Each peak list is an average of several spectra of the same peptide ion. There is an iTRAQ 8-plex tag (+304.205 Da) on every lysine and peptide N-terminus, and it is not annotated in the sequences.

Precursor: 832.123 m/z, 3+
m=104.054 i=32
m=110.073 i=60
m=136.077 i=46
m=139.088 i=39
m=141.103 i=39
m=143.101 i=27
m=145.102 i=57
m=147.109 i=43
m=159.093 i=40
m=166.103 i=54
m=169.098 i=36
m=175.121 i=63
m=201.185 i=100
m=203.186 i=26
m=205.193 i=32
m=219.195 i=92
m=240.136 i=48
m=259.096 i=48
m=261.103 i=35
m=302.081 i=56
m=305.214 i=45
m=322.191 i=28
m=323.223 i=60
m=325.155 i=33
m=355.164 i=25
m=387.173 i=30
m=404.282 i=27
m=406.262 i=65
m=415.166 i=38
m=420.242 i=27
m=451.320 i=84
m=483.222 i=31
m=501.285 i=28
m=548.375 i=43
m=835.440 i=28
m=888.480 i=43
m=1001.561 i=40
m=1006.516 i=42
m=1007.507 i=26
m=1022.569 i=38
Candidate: TPGAEQLIMNLSGGNQQK
ID confidence: 90%
Also possible: none found
Calculated mass: 2493.3471 Da
Intensity explained: 18%
From protein: Arabinose import ATP-binding protein AraG (araG, P0AAF3)
Residues: 390-407
Taxon: Escherichia coli
Order not shown by the fragments: P2-Q6, I8-Q17
Assignments:
m/z 104.054: M immonium
m/z 305.214: tag ion
m/z 406.262: b1
m/z 451.320: y1
m/z 888.480: b6
m/z 1001.561: b7

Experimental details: Sample source (organism): Escherichia coli. Fragmentation by HCD.